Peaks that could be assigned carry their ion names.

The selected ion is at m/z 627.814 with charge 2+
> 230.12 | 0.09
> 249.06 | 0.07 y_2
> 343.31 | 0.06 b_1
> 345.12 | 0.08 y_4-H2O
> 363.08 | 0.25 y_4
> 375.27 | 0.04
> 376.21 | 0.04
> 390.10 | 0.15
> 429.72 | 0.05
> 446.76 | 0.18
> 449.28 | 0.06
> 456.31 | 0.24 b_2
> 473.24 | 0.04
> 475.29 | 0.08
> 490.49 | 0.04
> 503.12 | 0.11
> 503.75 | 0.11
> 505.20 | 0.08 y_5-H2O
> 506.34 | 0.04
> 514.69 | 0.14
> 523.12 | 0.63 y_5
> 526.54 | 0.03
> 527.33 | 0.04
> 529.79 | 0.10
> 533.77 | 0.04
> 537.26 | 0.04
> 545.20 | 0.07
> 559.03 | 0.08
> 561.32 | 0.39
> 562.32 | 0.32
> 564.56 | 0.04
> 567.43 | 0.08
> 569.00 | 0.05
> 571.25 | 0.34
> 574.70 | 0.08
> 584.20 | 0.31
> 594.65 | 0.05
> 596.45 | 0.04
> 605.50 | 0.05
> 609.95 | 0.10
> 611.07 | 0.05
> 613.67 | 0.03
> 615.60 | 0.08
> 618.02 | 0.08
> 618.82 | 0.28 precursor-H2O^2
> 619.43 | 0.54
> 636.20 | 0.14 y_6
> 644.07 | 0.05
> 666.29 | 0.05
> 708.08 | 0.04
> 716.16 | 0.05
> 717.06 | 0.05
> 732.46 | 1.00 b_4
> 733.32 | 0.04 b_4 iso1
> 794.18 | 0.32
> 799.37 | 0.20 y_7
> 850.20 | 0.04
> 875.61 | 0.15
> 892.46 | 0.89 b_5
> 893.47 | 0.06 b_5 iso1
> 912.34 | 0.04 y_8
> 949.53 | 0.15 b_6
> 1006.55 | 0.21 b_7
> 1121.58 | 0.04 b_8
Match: (+229.16)-LLYLC(+57.02)GGDD
How sure: 99%
Modifications: a TMT 6/10/11-plex tag on the N-terminus and carbamidomethylation on C5
Chemical formula: C52[13C]4H88N11[15N]O18S
Calculated mass: 1253.6165 Da
Intensity explained: 47%
Bonds covered: 8 of 8
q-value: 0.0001
Observed mass: 1253.613 Da
Peptide ends: one end was not made by the enzyme
Stretches of unproven order: none

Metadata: Sampled organism(s): Rattus norvegicus. Conditions of this sample: strain: Han Wistar (RjHan:WI); time: 12 weeks on diet; diet: CDAA and CSAA animals mixed in one TMT plex. Proteins were cut into peptides with trypsin. MS instrument: Orbitrap Fusion Lumos | fragmentation: CID. The fragment scans are low resolution (about ±0.5 m/z).